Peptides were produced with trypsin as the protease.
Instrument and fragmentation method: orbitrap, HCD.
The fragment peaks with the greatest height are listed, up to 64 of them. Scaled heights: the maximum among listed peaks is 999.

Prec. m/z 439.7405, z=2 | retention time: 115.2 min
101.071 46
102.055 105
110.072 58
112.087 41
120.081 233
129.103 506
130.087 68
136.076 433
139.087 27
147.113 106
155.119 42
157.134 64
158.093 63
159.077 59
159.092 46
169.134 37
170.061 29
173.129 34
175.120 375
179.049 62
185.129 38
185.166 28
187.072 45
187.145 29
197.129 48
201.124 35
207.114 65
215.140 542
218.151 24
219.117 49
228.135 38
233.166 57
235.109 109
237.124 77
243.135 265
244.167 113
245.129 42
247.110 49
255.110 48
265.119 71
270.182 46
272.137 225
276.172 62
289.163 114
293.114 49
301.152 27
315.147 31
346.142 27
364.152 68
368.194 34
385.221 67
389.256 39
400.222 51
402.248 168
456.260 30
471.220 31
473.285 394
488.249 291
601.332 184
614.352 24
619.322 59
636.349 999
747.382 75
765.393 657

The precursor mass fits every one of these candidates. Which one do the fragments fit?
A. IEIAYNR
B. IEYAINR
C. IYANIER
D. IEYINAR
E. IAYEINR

B
A count of matched b and y ions gives 5 for A, 7 for B, 2 for C, 5 for D and 5 for E.

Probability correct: 99%
Fragment annotation: 175.120 = y1; 289.163 = y2; 402.248 = y3; 473.285 = y4; 636.349 = y5; 765.393 = y6; 243.135 = b2; 158.093 = y1-NH3; 272.137 = y2-NH3; 385.221 = y3-NH3; 456.260 = y4-NH3; 619.322 = y5-NH3; 747.382 = y6-H2O; 215.140 = a2; 157.134 = int(AI-CO); 185.129 = int(AI); 207.114 = int(YA-CO); 228.135 = int(IN); 235.109 = int(YA); 265.119 = int(EY-CO); 293.114 = int(EY); 346.142 = int(EYA-H2O); 364.152 = int(EYA); 102.055 = imm. E; 112.087 = imm. R-NH3; 136.076 = imm. Y